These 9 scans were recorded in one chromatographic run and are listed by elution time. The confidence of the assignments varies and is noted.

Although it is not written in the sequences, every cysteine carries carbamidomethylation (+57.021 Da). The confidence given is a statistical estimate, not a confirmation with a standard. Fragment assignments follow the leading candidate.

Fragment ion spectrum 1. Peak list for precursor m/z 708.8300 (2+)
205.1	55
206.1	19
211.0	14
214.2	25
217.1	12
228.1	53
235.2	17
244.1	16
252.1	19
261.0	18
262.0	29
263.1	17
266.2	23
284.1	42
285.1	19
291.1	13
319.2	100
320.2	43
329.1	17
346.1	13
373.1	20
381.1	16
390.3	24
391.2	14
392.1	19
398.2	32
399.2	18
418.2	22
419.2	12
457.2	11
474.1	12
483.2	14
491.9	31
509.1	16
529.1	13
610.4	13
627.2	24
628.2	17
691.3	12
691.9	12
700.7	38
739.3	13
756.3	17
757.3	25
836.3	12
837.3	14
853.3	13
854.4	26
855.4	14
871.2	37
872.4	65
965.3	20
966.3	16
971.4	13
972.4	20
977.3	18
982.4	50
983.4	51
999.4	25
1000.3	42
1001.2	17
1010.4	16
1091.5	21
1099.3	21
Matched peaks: y2 +HK = 284.1 | y3 +N = 398.2 | y5 +TQ = 627.2 | y6 +E = 756.3 | y7 +D = 871.2 | y8 +Q = 999.4 | b2 +GF = 205.1 | b3 +N = 319.2 | b4 +V = 418.2 | y2-H2O = 266.2 | y3-NH3 = 381.1 | y5-NH3 = 610.4 | y6-NH3 = 739.3 | a3 = 291.1 | a4 = 390.3 | precursor-NH3^2 = 700.7
Best hit: GFNVQDETQNHK (99%)

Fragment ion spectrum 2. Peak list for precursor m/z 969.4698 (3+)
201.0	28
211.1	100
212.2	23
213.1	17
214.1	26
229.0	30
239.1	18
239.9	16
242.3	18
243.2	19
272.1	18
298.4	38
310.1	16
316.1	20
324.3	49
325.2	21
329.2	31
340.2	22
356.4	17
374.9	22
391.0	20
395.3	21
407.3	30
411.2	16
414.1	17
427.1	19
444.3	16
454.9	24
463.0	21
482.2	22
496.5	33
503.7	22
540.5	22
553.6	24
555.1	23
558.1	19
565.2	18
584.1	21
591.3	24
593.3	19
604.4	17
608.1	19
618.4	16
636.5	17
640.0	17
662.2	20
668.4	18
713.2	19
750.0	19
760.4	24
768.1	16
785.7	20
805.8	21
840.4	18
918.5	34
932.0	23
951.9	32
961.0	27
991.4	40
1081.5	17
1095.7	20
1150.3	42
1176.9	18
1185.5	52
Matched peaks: y9 = 1095.7 | y14^3 = 555.1 | y17^2 +GYV = 991.4 | y21^2 = 1185.5 | b2 +NV = 214.1 | b4-NH3 = 407.3 | b6-NH3 = 591.3
Best hit: NVPIIATSQGYVYM[Oxidation]DAAAQQHQQAER selected as M+1 (60%); else NVPIIATSQ[Deamidated]GYVYM[Oxidation]DAAAQQHQQAER (10%)

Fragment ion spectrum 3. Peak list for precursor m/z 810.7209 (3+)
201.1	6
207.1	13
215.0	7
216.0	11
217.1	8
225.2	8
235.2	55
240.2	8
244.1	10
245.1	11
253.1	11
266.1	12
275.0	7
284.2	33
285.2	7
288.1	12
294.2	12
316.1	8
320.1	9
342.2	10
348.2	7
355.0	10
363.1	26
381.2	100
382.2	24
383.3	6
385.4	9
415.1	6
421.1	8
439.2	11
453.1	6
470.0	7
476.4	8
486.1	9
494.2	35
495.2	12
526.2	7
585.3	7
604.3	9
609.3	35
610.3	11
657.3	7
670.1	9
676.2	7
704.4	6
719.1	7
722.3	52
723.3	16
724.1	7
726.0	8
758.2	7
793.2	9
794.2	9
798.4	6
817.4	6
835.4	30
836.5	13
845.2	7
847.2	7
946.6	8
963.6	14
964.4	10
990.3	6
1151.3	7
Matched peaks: y2 +HK = 284.2 | y3 +P = 381.2 | y4 +L = 494.2 | y5 +D = 609.3 | y6 +L = 722.3 | y7 +I = 835.4 | y8 +Q = 963.6 | y13^2 = 793.2 | b3 +GMM = 320.1 | b4 +T = 421.1 | b8 = 845.2 | b12^2 = 670.1 | b14^2 +QQ = 798.4 | y2-H2O = 266.1 | y3-H2O = 363.1 | y4-H2O = 476.4 | b9-H2O = 990.3 | y3 isotope = 382.2 | y4 isotope = 495.2 | y5 isotope = 610.3 | y6 isotope = 723.3 | y7 isotope = 836.5 | y8 isotope = 964.4
Best hit: GMMTTVHSYTN[Deamidated]DQQILDLPHK (50%); else GMMTTVHSYTNDQ[Deamidated]QILDLPHK (30%); else GMMTTVHSYTNDQQ[Deamidated]ILDLPHK (10%)

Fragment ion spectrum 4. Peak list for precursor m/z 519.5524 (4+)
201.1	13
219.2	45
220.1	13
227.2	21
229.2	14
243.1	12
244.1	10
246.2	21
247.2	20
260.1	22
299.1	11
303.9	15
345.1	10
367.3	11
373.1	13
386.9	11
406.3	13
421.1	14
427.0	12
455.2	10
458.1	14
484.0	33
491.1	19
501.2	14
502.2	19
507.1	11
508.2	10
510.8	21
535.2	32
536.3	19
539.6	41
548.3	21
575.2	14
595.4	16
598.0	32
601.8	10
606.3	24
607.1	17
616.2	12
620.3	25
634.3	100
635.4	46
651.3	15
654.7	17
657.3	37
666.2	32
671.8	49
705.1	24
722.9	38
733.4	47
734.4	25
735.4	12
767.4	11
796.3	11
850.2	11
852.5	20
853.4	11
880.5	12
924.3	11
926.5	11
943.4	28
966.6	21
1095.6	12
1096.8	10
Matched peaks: y2 +VK = 246.2 | y3 +V = 345.1 | y5 +HL = 595.4 | y6 +A = 666.2 | y8 +GE = 852.5 | y9 +N = 966.6 | y9^2 = 484.0 | y10 +E = 1095.6 | y10^2 = 548.3 | y11^2 +V = 598.0 | y12^2 +F = 671.8 | b5 = 535.2 | b6 +V = 634.3 | b7 +V = 733.4 | b8 +F = 880.5 | b13^2 = 705.1 | a6 = 606.3 | b7^2 or b3 = 367.3 | b6 isotope = 635.4 | b7 isotope = 734.4 | y8 isotope = 853.4
Best hit: IPRPAVVFVENGEAHLVVK selected as M+1 (99%)

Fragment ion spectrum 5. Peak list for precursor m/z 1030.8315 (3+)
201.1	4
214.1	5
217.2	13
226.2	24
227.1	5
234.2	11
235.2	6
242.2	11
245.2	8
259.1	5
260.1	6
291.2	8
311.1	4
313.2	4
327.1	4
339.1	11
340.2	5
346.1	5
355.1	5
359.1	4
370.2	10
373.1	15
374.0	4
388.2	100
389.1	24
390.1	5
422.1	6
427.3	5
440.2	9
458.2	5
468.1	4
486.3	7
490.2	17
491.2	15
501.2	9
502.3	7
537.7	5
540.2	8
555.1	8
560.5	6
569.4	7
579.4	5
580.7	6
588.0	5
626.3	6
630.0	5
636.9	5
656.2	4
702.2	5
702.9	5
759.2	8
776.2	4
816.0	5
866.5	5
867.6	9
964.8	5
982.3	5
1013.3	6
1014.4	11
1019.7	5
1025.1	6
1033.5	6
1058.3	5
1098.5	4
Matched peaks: y2 +SK = 234.2 | y3 +G = 291.2 | y4 +P = 388.2 | y5 +I = 501.2 | b2 +FP = 245.2 | b3 +Q = 373.1 | b4 +L = 486.3 | b14^2 = 816.0 | b15^2 +T = 866.5 | y4-H2O = 370.2 | b3-H2O = 355.1 | b5-H2O = 569.4 | a2 or y2-NH3 = 217.2 | b3 isotope = 374.0 | y4 isotope = 389.1
Best hit: FPQLTDVSFQSQN[Deamidated]HTWDTVVEEIPGSK (45%); else FPQLTDVSFQSQ[Deamidated]NHTWDTVVEEIPGSK (25%); else FPQLTDVSFQ[Deamidated]SQNHTWDTVVEEIPGSK (15%); else FPQLTDVSFQSQNHTWDTVVEEIPGSK selected as M+1 (10%)

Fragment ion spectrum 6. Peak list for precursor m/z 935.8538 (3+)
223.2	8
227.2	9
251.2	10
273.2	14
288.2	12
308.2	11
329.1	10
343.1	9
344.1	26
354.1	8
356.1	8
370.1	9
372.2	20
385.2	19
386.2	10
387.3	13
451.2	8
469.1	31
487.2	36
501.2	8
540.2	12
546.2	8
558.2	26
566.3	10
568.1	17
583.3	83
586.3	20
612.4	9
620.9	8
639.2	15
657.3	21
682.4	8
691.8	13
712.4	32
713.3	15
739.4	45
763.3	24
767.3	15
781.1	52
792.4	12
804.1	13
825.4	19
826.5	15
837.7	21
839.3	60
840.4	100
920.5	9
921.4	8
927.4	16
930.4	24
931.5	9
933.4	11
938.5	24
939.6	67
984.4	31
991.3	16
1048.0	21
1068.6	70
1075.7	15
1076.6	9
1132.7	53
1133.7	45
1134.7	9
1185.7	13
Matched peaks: y2 +LR = 288.2 | y5^2 +ILT = 308.2 | y6 +P = 712.4 | y7 +L = 825.4 | y8 +L = 938.5 | y9 +H = 1075.7 | y10 +G = 1132.7 | y12^2 +HI = 691.8 | y14^2 +SL = 792.4 | y18^2 = 984.4 | b7 = 839.3 | b8^2 +P = 469.1 | b11^2 +TAD = 612.4 | b14^2 +SLH = 781.1 | y8-H2O = 920.5 | y13-H2O^2 = 739.4 | y6 isotope = 713.3 | y9 isotope = 1076.6 | y10 isotope = 1133.7
Best hit: RLYSGFDPTADSLHIGHLLPILTLR (99%)

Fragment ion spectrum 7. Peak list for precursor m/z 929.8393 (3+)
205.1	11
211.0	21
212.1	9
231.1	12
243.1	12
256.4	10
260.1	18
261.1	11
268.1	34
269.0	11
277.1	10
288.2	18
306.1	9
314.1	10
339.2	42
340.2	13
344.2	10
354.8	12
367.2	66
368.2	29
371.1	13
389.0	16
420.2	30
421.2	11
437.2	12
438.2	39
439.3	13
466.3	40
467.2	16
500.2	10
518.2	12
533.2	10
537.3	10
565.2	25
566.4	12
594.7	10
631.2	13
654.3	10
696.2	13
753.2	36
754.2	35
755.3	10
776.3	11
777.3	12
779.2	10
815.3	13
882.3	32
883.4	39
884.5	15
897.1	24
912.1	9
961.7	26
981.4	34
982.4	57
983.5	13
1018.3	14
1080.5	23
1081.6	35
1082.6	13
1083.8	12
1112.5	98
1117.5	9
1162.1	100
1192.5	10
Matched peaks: y2 +LK = 260.1 | y3 +C = 420.2 | y4 +L = 533.2 | y7 +AAT = 776.3 | y15^2 = 815.3 | y17^2 +YE = 961.7 | y18^2 +I = 1018.3 | y20^2 +GM = 1112.5 | y21^2 +V = 1162.1 | y25^3 = 897.1 | b4 = 367.2 | b5 +V = 466.3 | b6 +V = 565.2 | b8 +GM = 753.2 | y2-NH3 = 243.1 | a5 = 438.2 | y3 isotope = 421.2 | b5 isotope = 467.2 | b6 isotope = 566.4
Best hit: VPLGVVGMIYEARPN[Deamidated]VTVDAATLCLK (55%); else VPLGVVGMIYEARPNVTVDAATLCLK selected as M+1 (5%)

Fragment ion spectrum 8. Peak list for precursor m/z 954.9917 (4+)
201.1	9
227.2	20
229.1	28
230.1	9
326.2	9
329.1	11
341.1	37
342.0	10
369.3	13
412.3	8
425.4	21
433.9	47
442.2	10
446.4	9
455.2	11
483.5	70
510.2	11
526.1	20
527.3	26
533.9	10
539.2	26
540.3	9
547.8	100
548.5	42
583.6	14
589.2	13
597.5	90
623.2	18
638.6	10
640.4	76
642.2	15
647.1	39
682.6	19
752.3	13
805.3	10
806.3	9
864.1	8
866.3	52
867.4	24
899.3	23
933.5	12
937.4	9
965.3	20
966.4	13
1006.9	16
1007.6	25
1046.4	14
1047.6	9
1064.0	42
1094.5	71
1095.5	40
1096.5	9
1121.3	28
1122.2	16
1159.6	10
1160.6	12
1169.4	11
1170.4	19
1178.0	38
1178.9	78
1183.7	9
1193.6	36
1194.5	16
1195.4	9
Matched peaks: y3 +HGK = 341.1 | y5 +SV = 527.3 | y6 +D = 642.2 | y7 +Y = 805.3 | y8 +Q = 933.5 | y9 +L = 1046.4 | y10 +L = 1159.6 | y18^2 = 1006.9 | y19^2 +L = 1064.0 | y20^2 +D = 1121.3 | y21^2 +N = 1178.0 | b4 = 412.3 | b5 +N = 526.1 | b6 +N = 640.4 | b7^2 +P = 369.3 | b8 +E = 866.3 | b8^2 = 433.9 | b9 +V = 965.3 | b9^2 = 483.5 | b10 +E = 1094.5 | b10^2 = 547.8 | b11 +V = 1193.6 | b11^2 = 597.5 | b12^2 +V = 647.1 | b13^2 +A = 682.6 | y5-NH3 = 510.2 | b6-NH3 = 623.2 | a9 = 937.4 | b8 isotope = 867.4 | b9 isotope = 966.4 | b10 isotope = 1095.5 | b11 isotope = 1194.5
Best hit: RAALNNPEVEVVAVNDLTDANMLAHLLQYDSVHGK (99%)

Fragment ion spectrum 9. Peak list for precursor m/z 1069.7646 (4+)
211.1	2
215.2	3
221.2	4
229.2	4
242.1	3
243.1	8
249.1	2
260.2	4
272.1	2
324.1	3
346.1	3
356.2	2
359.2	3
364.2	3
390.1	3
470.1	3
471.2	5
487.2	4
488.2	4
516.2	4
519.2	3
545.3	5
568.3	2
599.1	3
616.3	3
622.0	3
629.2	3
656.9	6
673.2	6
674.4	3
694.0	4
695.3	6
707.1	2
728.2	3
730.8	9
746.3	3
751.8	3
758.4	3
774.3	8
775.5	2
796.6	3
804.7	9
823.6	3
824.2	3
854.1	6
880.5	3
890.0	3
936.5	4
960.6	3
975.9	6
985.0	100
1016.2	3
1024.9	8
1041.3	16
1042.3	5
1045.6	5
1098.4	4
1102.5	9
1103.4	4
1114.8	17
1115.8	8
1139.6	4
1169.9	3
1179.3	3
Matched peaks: y3 +QSR = 390.1 | y4 +P = 487.2 | y5 +E = 616.3 | y16^2 = 985.0 | y17^2 +I = 1041.3 | y18^2 +F = 1114.8 | b2 +FT = 249.1 | b3 +D = 364.2 | b5 +FG = 568.3 | b18^2 = 1024.9 | a2 = 221.2
Best hit: FTDFGGMGYHYLSDITNQFIPLIEENWNVTREPQSR selected as M+1 (35%); else FTDFGGMGYHYLSDITNQFIPLIEENWN[Deamidated]VTREPQSR (20%); else FTDFGGMGYHYLSDITNQFIPLIEEN[Deamidated]WNVTREPQSR (20%)

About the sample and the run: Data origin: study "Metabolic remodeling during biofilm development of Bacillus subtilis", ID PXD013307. Species sampled: Bacillus subtilis subsp. subtilis NCIB 3610 = ATCC 6051 = DSM 10. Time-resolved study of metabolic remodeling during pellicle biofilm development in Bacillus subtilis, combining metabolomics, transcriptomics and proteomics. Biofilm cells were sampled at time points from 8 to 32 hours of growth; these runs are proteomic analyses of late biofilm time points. The proteins were cleaved with trypsin. Fragmented using HCD. Fragment m/z values are accurate only to about 0.5.